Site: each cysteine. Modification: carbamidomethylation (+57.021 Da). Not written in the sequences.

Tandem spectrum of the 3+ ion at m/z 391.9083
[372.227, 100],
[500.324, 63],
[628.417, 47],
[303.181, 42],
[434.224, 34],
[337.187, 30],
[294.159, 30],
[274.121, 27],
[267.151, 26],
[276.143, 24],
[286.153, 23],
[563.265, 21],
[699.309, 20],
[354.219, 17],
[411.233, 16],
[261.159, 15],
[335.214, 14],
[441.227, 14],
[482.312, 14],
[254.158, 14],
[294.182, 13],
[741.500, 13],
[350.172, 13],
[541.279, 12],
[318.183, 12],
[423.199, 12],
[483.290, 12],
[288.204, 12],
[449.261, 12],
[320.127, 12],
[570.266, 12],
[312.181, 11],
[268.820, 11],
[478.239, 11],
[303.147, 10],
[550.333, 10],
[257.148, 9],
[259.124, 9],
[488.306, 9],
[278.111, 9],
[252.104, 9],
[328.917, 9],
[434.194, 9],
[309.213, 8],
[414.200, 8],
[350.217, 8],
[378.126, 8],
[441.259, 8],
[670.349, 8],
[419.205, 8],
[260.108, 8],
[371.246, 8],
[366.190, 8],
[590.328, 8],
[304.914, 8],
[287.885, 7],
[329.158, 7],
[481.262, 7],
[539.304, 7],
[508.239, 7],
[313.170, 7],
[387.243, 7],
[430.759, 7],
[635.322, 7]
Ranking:
1. DGFIIKKPQK (0.99)
Modified residues: none | Precursor error: +9.6 ppm | Share of listed intensity explained: 28% | Cleavages seen: 5 of 9 | Organism: Hordeum vulgare | Residues the ladder does not order: D1-F3, P8-K10
Ions assigned: {"318.18": "internal GFI", "320.13": "b3", "372.23": "y3", "441.26": "b8-H2O++", "482.31": "y4-H2O", "483.29": "y4-NH3", "500.32": "y4", "628.42": "y5", "741.50": "y6"}

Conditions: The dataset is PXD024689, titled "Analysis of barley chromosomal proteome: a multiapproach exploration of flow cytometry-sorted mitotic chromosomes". Species of origin: Hordeum vulgare. Sample details: strain: Morex. Enzyme: trypsin. The experiment used maXis as its mass spectrometer.